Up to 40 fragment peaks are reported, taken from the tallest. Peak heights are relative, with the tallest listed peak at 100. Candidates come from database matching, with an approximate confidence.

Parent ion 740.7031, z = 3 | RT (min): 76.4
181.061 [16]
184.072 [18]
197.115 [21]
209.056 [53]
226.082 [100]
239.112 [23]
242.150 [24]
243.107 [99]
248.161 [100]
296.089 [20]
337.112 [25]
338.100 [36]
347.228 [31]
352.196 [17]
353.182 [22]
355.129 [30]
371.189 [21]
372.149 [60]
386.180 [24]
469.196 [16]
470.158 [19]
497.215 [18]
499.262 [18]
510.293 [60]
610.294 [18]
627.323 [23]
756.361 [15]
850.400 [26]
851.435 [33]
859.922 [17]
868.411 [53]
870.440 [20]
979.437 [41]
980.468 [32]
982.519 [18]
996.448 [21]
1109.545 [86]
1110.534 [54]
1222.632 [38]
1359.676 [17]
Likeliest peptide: NQELQFTHILQEGGDYVTK
Probability: 99%
Modifications: none
Formula: C98H150N26O33
Calculated mass: 2219.0859 Da
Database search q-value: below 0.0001
Neutral mass: 2219.087 Da
Fragment assignments:
b2-NH3	226.082
internal TH	239.112
internal LQ	242.150
b2	243.107
y2	248.161
y3	347.228
internal THI	352.196
internal QEL-H2O	353.182
b3-NH3	355.129
internal QEL	371.189
b3	372.149
internal FTH	386.180
internal FTHI	499.262
y4	510.293
y8-H2O	850.400
y15-NH3++	859.922
y8	868.411
y9-NH3	979.437
b8-H2O	980.468
y9	996.448
y10	1109.545
y11	1222.632
y12	1359.676

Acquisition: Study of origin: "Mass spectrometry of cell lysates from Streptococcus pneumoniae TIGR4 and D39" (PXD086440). The study's record names Streptococcus pneumoniae TIGR4 and Streptococcus pneumoniae D39. Experimental condition: strain: TIGR4; genotype: wild type; material: cell lysate; extract: size-exclusion fractions 4-5, >10 kDa, SDS-PAGE band. Cleaved with trypsin. Run on Q Exactive HF.